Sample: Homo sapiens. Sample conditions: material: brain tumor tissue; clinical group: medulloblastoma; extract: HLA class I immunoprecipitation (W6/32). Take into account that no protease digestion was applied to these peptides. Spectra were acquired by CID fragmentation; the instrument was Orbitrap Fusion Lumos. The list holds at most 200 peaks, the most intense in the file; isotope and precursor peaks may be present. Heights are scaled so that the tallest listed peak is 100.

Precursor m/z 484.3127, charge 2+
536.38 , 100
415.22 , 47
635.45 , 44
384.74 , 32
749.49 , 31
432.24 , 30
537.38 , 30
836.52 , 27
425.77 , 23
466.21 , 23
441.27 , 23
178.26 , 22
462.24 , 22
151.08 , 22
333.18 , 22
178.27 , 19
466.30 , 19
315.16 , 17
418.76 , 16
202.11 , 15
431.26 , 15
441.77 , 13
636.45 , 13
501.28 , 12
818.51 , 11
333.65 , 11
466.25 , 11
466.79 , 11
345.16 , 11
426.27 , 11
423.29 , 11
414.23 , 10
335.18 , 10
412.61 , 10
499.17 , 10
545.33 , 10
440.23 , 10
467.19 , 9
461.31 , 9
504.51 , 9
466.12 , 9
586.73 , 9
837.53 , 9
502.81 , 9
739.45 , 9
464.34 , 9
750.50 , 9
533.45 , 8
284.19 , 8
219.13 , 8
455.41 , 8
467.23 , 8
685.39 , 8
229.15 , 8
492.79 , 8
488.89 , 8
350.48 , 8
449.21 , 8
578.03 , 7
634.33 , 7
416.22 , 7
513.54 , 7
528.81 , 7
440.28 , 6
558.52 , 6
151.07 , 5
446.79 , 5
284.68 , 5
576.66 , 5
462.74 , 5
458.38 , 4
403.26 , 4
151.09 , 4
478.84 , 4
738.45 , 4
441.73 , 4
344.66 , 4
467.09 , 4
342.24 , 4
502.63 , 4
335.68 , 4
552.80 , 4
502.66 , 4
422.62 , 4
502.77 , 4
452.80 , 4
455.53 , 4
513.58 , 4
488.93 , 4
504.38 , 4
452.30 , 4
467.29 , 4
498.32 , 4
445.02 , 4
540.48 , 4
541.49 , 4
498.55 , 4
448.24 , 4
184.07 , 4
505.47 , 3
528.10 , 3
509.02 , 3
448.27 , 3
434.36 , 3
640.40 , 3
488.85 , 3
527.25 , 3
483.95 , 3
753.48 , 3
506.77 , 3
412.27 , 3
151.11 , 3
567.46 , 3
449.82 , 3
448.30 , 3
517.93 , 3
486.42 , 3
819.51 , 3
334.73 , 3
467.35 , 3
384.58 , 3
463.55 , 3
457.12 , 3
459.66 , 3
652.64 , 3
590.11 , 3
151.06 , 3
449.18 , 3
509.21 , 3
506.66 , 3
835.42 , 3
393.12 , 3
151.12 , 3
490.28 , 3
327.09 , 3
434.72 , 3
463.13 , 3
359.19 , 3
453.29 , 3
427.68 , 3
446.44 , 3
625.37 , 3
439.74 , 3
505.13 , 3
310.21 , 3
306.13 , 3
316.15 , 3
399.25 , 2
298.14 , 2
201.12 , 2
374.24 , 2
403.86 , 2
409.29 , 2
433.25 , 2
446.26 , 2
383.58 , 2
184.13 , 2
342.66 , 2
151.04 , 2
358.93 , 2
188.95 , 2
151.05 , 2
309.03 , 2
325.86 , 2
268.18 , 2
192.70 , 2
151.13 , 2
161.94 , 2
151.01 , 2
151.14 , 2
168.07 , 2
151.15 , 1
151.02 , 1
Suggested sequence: VPLIIVNSI [confident]
Molecular formula: C46H82N10O12; Theoretical neutral mass: 966.6114 Da; Mass error: -0.5 ppm; Matched intensity: 34%; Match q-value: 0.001; Taxon: Homo sapiens; Residues whose order the peaks leave open: V1-L3
Peak assignments:
219.13 → y2
333.18 → y3
432.24 → y4
545.33 → y5
310.21 → b3
423.29 → b4
536.38 → b5
635.45 → b6
749.49 → b7
836.52 → b8
201.12 → y2-H2O
315.16 → y3-H2O
316.15 → y3-NH3
414.23 → y4-H2O
415.22 → y4-NH3
640.40 → y6-H2O
753.48 → y7-H2O
818.51 → b8-H2O
440.28 → IIVN internal
416.22 → y4-NH3 13C
433.25 → y4 13C
537.38 → b5 13C
636.45 → b6 13C
750.50 → b7 13C
837.53 → b8 13C